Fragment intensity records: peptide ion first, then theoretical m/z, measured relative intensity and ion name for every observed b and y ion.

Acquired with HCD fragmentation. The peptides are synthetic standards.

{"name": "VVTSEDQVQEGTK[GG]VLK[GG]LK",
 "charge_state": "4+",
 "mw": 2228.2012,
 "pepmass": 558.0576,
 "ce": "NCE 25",
 "masses": [147.1128, 199.1441, 260.1969, 300.1918, 308.2130, 478.8162, 502.3347, 557.8508, 615.4188, 622.3721, 631.2933, 657.3445, 677.6954, 686.4014, 714.4872, 735.9355, 759.3519, 857.4783, 921.9996, 965.5156, 986.4789],
 "heights": [24, 100, 40, 18, 11, 18, 68, 36, 85, 58, 28, 16, 33, 61, 36, 51, 69, 23, 37, 18, 14],
 "ann": ["y1", "b2", "y2", "b3", "y4++", "y6++", "y3", "y8++", "y4", "y9++", "b6", "b16+++", "y16+++", "y10++", "y5", "y11++", "b7", "y13++", "y14++", "y15++", "b9"]}

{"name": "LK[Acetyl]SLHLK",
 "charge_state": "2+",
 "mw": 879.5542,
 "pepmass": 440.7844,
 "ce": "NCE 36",
 "masses": [147.1128, 260.1969, 284.1969, 311.1896, 371.2289, 384.2423, 397.2558, 484.3130, 510.3398, 597.3719, 621.3719, 767.4774],
 "heights": [38, 36, 36, 11, 35, 15, 75, 3, 19, 100, 45, 82],
 "ann": ["y1", "y2", "b2", "b5++", "b3", "y6++", "y3", "b4", "y4", "y5", "b5", "y6"]}

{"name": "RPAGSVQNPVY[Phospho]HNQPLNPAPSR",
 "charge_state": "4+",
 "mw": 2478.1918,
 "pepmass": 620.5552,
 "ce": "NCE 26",
 "masses": [175.1190, 254.1611, 264.1505, 284.6637, 321.1719, 348.6930, 359.2037, 405.7145, 426.2403, 430.2408, 454.2408, 469.2518, 490.2696, 500.8963, 503.7751, 527.2936, 543.5825, 557.2664, 568.3202, 575.9334, 641.3365, 683.9933, 693.8193, 696.3787, 737.3354, 750.8408, 754.4206, 786.8696, 810.4217, 814.8701, 835.3959, 851.4734, 863.3965, 892.4174, 919.9385, 976.9600],
 "heights": [1, 8, 20, 3, 9, 11, 27, 17, 9, 6, 3, 14, 1, 3, 2, 93, 25, 12, 27, 5, 67, 1, 2, 23, 7, 11, 5, 4, 31, 100, 44, 12, 3, 13, 13, 15],
 "ann": ["y1", "b2", "y5++", "b6++", "y6++", "b7++", "y3", "b8++", "y8++", "y4", "b9++", "b5", "y9++", "b13+++", "b10++", "y5", "b14+++", "y14+++", "b6", "b15+++", "y6", "b18+++", "b12++", "b7", "y12++", "b13++", "y7", "y13++", "b8", "b14++", "y14++", "y8", "b15++", "y15++", "b16++", "b17++"]}

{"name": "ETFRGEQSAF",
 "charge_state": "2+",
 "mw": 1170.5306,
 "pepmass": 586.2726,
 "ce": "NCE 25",
 "masses": [166.0863, 231.0975, 237.1234, 324.1554, 424.6985, 452.2140, 468.2145, 471.2274, 503.7331, 534.2671, 591.2885, 720.3311, 794.3792, 848.3897, 935.4218, 941.4476, 1006.4589],
 "heights": [100, 5, 37, 9, 10, 3, 39, 2, 16, 7, 4, 17, 3, 37, 45, 10, 77],
 "ann": ["y1", "b2", "y2", "y3", "b7++", "y4", "b8++", "y8++", "b9++", "b4", "b5", "b6", "y7", "b7", "b8", "y8", "b9"]}

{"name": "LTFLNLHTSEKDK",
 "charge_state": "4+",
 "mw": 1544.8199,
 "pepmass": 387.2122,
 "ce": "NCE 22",
 "masses": [147.1128, 215.1390, 262.1397, 354.1821, 390.2347, 395.5472, 422.7116, 444.5700, 478.2525, 479.2536, 536.2751, 592.8171, 606.3093, 666.3513, 707.3570, 844.4159],
 "heights": [3, 12, 2, 2, 1, 5, 7, 38, 18, 7, 46, 100, 2, 14, 5, 3],
 "ann": ["y1", "b2", "y2", "y6++", "y3", "y10+++", "y7++", "y11+++", "y12+++", "y8++", "y9++", "y10++", "y5", "y11++", "y6", "y7"]}

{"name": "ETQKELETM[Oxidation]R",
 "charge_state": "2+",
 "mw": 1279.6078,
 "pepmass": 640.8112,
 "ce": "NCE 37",
 "masses": [175.1190, 231.0975, 322.1544, 359.1561, 423.2020, 461.7368, 487.2511, 525.7661, 552.2446, 576.2899, 616.2937, 665.3287, 729.3777, 794.3713, 922.4662, 1050.5248],
 "heights": [44, 8, 8, 6, 42, 17, 8, 6, 36, 8, 25, 78, 11, 100, 64, 17],
 "ann": ["y1", "b2", "y2", "b3", "y3", "y7++", "b4", "y8++", "y4", "y9++", "b5", "y5", "b6", "y6", "y7", "y8"]}

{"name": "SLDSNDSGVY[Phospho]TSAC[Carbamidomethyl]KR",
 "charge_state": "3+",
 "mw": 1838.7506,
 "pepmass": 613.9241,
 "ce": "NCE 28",
 "masses": [175.1190, 201.1234, 303.2139, 316.1503, 463.2446, 483.1992, 532.7333, 534.2817, 561.2441, 604.7601, 621.3137, 662.2736, 719.2842, 722.3614, 762.8110, 820.3245, 965.3911, 1064.4595, 1121.4810, 1208.5129],
 "heights": [6, 30, 2, 12, 5, 5, 3, 4, 15, 34, 7, 17, 18, 13, 35, 100, 25, 4, 14, 8],
 "ann": ["y1", "b2", "y2", "b3", "y3", "y7++", "y8++", "y4", "y9++", "y10++", "y5", "y11++", "b7", "y6", "y13++", "y14++", "y7", "y8", "y9", "y10"]}

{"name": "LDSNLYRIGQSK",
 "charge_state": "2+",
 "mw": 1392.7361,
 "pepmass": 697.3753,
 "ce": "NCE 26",
 "masses": [147.1128, 229.1183, 234.1448, 316.1503, 362.2034, 419.2249, 430.1932, 482.7823, 532.3090, 539.8038, 543.2773, 583.3198, 624.3226, 640.8333, 706.3406, 851.4734, 862.4418, 964.5574, 975.5258, 1032.5472, 1078.6003, 1160.6058, 1165.6324, 1247.6378, 1280.6593],
 "heights": [7, 9, 15, 3, 2, 10, 7, 2, 9, 6, 5, 100, 2, 17, 2, 19, 7, 6, 6, 3, 3, 9, 5, 4, 2],
 "ann": ["y1", "b2", "y2", "b3", "y3", "y4", "b4", "y8++", "y5", "y9++", "b5", "y10++", "b11++", "y11++", "b6", "y7", "b7", "y8", "b8", "b9", "y9", "b10", "y10", "b11", "y11"]}

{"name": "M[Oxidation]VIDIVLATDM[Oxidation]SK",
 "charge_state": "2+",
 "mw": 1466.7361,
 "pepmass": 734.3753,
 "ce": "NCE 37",
 "masses": [147.1128, 234.1448, 247.1111, 360.1952, 381.1802, 391.1917, 475.2221, 496.2072, 588.3062, 597.2549, 668.2920, 687.3746, 781.3760, 880.4445, 993.5285, 1108.5554, 1221.6395],
 "heights": [8, 15, 100, 60, 27, 15, 48, 19, 8, 31, 35, 1, 26, 17, 6, 10, 5],
 "ann": ["y1", "y2", "b2", "b3", "y3", "y7++", "b4", "y4", "b5", "y5", "y6", "b6", "y7", "y8", "y9", "y10", "y11"]}

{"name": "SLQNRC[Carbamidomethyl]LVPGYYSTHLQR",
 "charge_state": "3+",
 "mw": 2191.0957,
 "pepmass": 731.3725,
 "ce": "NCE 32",
 "masses": [175.1190, 201.1234, 277.1639, 303.1775, 329.1819, 380.1819, 436.7240, 553.3205, 563.2953, 611.3042, 644.8270, 654.3682, 717.3804, 726.3586, 741.4002, 759.3566, 872.4407, 904.4636, 932.4678, 971.5091, 996.4971, 1067.5269, 1124.5483, 1125.5834, 1221.6011],
 "heights": [28, 22, 5, 7, 8, 5, 8, 17, 7, 87, 5, 17, 30, 7, 43, 20, 47, 33, 7, 100, 8, 5, 23, 25, 100],
 "ann": ["y1", "b2", "y4++", "y2", "b3", "b6++", "b7++", "y4", "b10++", "y10++", "b11++", "y5", "y12++", "b12++", "y6", "b6", "b7", "y7", "y15++", "b8", "y16++", "y8", "y9", "b10", "y10"]}

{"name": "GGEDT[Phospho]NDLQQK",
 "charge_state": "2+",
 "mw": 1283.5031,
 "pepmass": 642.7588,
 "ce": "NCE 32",
 "masses": [115.0502, 147.1128, 244.0928, 275.1714, 359.1198, 403.2299, 463.7026, 516.3140, 631.3409, 745.3839, 1041.4248],
 "heights": [56, 100, 50, 95, 39, 70, 13, 78, 96, 70, 34],
 "ann": ["b2", "y1", "b3", "y2", "b4", "y3", "y7++", "y4", "y5", "y6", "y8"]}

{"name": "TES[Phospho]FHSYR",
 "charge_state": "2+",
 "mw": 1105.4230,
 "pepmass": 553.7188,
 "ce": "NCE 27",
 "masses": [175.1190, 231.0975, 281.6403, 338.1823, 355.1745, 398.0959, 425.2143, 438.6736, 503.1949, 562.2732, 682.2232, 709.3416, 769.2552, 876.3400, 932.3186],
 "heights": [22, 52, 16, 24, 27, 11, 100, 55, 10, 98, 10, 80, 5, 37, 2],
 "ann": ["y1", "b2", "y4++", "y2", "y5++", "b3", "y3", "y6++", "y7++", "y4", "b5", "y5", "b6", "y6", "b7"]}

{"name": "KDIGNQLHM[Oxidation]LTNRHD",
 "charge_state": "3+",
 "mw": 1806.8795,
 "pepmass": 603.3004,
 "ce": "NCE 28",
 "masses": [244.1292, 271.1037, 357.2133, 451.7111, 453.7432, 520.2405, 527.2609, 642.2954, 726.3441, 755.3795, 769.4203, 782.8861, 840.3995, 902.4149],
 "heights": [18, 9, 9, 18, 27, 18, 27, 18, 55, 27, 27, 55, 100, 18],
 "ann": ["b2", "y2", "b3", "y7++", "b8++", "y8++", "b9++", "y5", "y12++", "y6", "b7", "y13++", "y14++", "y7"]}

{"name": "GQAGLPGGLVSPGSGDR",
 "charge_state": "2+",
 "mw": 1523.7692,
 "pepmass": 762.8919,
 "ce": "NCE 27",
 "masses": [175.1190, 186.0873, 257.1244, 314.1459, 427.2299, 549.7805, 588.2736, 606.3226, 670.3519, 675.3057, 751.4097, 774.3741, 850.4781, 887.4581, 937.5101, 944.4796, 1001.5010, 1098.5538, 1211.6378, 1268.6593, 1339.6964],
 "heights": [1, 6, 3, 6, 20, 32, 10, 3, 1, 13, 1, 7, 2, 2, 2, 3, 4, 100, 1, 3, 3],
 "ann": ["y1", "b2", "b3", "b4", "b5", "y12++", "y6", "y13++", "y15++", "y7", "b9", "y8", "b10", "y9", "b11", "y10", "y11", "y12", "y13", "y14", "y15"]}